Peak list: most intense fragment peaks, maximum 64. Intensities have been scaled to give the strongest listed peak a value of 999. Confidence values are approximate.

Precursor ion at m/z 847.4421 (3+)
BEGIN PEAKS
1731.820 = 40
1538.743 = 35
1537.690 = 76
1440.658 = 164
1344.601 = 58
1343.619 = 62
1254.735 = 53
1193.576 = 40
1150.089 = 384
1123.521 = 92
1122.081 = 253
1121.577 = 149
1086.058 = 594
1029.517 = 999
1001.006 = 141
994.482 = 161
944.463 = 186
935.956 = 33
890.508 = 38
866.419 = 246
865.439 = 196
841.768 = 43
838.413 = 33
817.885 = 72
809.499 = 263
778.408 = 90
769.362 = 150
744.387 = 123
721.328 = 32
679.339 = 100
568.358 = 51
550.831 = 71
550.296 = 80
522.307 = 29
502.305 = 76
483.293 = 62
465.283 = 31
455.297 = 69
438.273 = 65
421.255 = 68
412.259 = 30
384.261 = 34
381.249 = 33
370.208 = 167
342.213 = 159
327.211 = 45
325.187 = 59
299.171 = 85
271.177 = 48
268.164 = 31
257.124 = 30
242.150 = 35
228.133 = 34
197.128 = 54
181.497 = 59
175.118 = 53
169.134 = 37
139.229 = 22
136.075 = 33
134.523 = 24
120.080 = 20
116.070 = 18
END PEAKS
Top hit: AGLGALGIRPPPPGYEESVEEFVR
Estimated probability: 99%
Elemental formula: C115H178N30O35
Matched intensity: 85%
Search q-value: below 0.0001
Protein: Protoporphyrinogen oxidase (KIW84_064321, A0A9D5A5Z7)
Location: 184-207
Taxon: Pisum sativum
Neutral mass: 2539.304 Da
Ions assigned: [(120.08, "imm. F"), (136.08, "imm. Y"), (175.12, "y1"), (228.13, "int GLG"), (242.15, "b3"), (271.18, "a4"), (299.17, "b4"), (327.21, "int GIR"), (342.21, "a5"), (370.21, "b5"), (421.26, "y3"), (455.30, "a6"), (465.28, "b6-18"), (483.29, "b6"), (502.31, "b11^2"), (522.31, "b7-18"), (550.30, "y4"), (550.83, "b12^2"), (679.34, "y5"), (769.36, "y13^2"), (778.41, "y6"), (809.50, "b9"), (817.89, "y14^2"), (841.77, "parent-17^3"), (865.44, "y7"), (866.42, "y15^2"), (935.96, "y16-17^2"), (944.46, "y16^2"), (994.48, "y8"), (1001.01, "y17^2"), (1029.52, "y18^2"), (1086.06, "y19^2"), (1121.58, "y20^2"), (1122.08, "y20^2 13C"), (1123.52, "y9"), (1150.09, "y21^2"), (1254.74, "b14"), (1343.62, "y11"), (1440.66, "y12"), (1731.82, "y15")]

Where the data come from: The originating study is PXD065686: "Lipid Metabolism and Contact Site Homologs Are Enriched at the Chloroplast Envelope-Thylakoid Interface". The analysed material came from Lathyrus oleraceus. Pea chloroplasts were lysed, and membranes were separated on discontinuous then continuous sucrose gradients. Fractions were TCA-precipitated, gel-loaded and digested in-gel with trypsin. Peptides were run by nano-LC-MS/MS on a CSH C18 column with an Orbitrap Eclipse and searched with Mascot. Sample details: material: chloroplast membrane fraction; extract: sucrose gradient membrane fraction, in-gel tryptic digest. Protease for the digest: trypsin. The mass spectrometer was Orbitrap Eclipse.